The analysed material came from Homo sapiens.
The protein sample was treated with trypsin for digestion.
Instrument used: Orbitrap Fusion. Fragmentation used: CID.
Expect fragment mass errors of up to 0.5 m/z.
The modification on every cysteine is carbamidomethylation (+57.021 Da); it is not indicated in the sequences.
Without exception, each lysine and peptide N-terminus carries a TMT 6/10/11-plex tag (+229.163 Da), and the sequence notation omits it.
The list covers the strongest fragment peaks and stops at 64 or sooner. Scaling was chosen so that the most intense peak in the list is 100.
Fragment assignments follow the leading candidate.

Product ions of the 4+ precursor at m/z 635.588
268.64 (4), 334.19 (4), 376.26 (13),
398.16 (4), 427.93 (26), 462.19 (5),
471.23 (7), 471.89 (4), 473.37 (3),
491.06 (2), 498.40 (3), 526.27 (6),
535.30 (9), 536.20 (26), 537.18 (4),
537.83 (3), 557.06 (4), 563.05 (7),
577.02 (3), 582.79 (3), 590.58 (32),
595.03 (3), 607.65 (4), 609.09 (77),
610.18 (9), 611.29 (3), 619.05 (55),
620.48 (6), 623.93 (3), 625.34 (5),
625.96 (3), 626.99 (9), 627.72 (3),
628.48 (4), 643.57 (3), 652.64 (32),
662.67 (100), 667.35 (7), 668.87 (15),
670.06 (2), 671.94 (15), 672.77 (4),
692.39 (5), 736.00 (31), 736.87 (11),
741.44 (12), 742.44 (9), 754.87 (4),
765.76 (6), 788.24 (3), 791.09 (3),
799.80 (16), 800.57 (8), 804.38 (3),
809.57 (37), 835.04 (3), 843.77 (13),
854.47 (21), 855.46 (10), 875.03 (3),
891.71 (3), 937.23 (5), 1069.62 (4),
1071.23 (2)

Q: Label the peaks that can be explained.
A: 268.64: y2++, 334.19: y3++, 376.26: y1, 398.16: y4++, 427.93: b6++, 535.30: b8++, 536.20: y2, 537.18: y2 13C, 590.58: y8++, 609.09: b9++, 619.05: y9++, 628.48: b4, 652.64: b10++, 662.67: y10++, 667.35: y3, 671.94: b11-H2O++, 736.00: y11++, 741.44: b5, 799.80: y12++, 843.77: y13++, 854.47: b6, 855.46: b6 13C, 1069.62: b8

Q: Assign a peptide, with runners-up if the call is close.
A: LGDLLISQFSGPSAEQMCK
Reliability: high

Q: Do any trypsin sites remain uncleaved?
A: No site was missed.

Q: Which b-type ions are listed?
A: b4, b5, b6, b8, b9 and b10.

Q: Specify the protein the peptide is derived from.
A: Rho guanine nucleotide exchange factor 2 (ARHGEF2, Q92974), residues 318 to 336.

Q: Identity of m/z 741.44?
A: The identity of the m/z 741.44 peak is b5: the first 5 residues (LGDLL), charge 1+.